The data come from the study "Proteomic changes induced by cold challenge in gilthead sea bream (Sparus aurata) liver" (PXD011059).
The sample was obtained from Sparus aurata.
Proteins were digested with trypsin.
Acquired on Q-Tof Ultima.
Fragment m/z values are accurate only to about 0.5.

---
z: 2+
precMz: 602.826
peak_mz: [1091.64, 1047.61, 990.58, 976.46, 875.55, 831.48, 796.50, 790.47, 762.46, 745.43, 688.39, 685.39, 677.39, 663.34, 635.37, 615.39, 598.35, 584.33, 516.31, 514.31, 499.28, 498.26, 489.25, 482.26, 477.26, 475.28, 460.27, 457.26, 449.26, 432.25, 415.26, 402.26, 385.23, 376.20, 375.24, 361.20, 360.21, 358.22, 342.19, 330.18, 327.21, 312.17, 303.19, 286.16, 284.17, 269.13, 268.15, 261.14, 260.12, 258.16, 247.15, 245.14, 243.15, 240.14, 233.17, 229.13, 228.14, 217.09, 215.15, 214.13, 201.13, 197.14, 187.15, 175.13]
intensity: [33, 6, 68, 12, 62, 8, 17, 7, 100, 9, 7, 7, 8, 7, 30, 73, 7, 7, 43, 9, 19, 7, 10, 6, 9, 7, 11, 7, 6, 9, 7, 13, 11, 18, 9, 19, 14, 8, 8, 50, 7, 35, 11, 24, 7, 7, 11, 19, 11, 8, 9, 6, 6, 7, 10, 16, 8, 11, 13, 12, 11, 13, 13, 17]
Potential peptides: {"ITDLFVNVQR": "very strong, 99%"}
Mods: none
Explained intensity: 59%
Cleavages seen: 9 of 9
Protein's organism: Sparus aurata
Residues the ladder does not order: none
Marked peaks: y1 175.13, y2 303.19, y3 402.26, y4 516.31, y5 615.39, y6 762.46, y7 875.55, y8 990.58, y9 1091.64, b2 215.15, b3 330.18, y2-NH3 286.16, y3-NH3 385.23, y4-H2O 498.26, y4-NH3 499.28, y5-NH3 598.35, y6-NH3 745.43, b2-H2O 197.14, b3-H2O 312.17, a2 187.15, a4 415.26